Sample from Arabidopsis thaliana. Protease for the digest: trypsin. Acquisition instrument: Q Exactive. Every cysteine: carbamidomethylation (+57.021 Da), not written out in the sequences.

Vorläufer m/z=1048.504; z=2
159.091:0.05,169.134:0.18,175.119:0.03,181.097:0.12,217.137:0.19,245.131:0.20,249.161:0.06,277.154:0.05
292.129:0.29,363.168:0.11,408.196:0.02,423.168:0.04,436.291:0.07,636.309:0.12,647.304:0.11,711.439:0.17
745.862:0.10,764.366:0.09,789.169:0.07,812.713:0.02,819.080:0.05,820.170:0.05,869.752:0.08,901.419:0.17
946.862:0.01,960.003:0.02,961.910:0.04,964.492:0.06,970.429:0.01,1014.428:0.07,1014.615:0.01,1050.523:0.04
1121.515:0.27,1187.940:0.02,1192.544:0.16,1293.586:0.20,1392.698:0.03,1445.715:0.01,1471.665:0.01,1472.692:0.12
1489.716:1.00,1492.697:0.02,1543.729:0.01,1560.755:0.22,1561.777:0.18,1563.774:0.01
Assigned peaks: 175.119 (y1+ +R), 636.309 (y5+), 764.366 (y6+ +Q), 901.419 (y7+ +H), 1121.515 (y9+ +GY), 1192.544 (y10+ +A), 1293.586 (y11+ +T), 647.304 (y11++), 1489.716 (y13+ +PV), 1560.755 (y14+ +A), 245.131 (b2+ +LM), 408.196 (b3+ +Y), 1472.692 (y13-NH3+), 1543.729 (y14-NH3+), 217.137 (a2+), 292.129 (internal YQ), 363.168 (internal YQA), 423.168 (internal MYQ), 159.091 (immonium W)
Likeliest peptide: LMYQAPVTAGYHQSTWSR
Assignment confidence: 99%
PTMs: none | Molecular formula: C94H138N26O27S | Theoretical neutral mass: 2094.9945 Da | Explained intensity: 68% | Taxon: Arabidopsis thaliana